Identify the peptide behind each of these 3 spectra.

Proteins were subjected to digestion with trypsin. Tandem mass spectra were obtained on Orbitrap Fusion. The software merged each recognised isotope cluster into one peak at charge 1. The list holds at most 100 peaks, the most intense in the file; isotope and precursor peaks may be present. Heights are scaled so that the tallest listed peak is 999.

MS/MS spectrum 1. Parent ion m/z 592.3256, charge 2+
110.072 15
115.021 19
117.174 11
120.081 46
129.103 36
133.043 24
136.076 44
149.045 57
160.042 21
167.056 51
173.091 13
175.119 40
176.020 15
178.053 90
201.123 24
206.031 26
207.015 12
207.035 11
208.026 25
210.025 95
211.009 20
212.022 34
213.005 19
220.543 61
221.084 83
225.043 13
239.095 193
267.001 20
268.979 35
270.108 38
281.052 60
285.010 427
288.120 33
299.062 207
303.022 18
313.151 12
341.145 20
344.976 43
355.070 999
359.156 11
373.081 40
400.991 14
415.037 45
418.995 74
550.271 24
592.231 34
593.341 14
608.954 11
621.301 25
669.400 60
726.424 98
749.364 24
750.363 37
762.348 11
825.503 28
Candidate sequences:
1. ADTAVGPIVNAR: 0.90
Chemical formula: C50H86N16O17
Error: +0.8 ppm
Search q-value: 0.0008
Residues the ladder does not order: A1-T3, P7-A11
Annotated peaks: [(726.424, "y7"), (669.400, "y6"), (175.119, "y1"), (270.108, "b3-H2O"), (288.120, "b3"), (825.503, "y8"), (341.145, "b4-H2O"), (359.156, "b4")]

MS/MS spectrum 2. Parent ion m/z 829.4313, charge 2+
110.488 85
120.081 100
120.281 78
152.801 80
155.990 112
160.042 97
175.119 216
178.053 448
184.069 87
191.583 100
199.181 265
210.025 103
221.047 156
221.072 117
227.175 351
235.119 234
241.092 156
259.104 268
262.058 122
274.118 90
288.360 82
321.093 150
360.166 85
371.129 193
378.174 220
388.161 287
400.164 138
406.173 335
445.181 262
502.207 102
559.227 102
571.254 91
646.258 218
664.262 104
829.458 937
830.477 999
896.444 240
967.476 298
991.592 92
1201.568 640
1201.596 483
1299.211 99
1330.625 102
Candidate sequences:
1. ILTEPHASLTEQYR: 0.90
Chemical formula: C73H116N20O24
Error: +0.6 ppm
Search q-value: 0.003
Residues the ladder does not order: P5-H6, S8-Y13
Annotated peaks: [(1201.596, "y10"), (227.175, "b2"), (967.476, "y8"), (199.181, "a2"), (896.444, "y7"), (175.119, "y1"), (1330.625, "y11")]

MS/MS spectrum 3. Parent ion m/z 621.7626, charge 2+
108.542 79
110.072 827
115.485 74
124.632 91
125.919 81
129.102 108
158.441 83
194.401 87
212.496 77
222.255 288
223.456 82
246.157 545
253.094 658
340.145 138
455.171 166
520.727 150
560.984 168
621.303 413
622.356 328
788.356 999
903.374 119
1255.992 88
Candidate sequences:
1. AMHDPSQDDAR: 0.90
Chemical formula: C48H75N17O20S
Error: +0.9 ppm
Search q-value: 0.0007
Residues the ladder does not order: A1-M2, P5-D9, A10-R11
Annotated peaks: [(788.356, "y7"), (110.072, "Imm-H"), (253.094, "int HD"), (246.157, "y2"), (455.171, "b4"), (520.727, "y9²⁺"), (340.145, "b3"), (903.374, "y8")]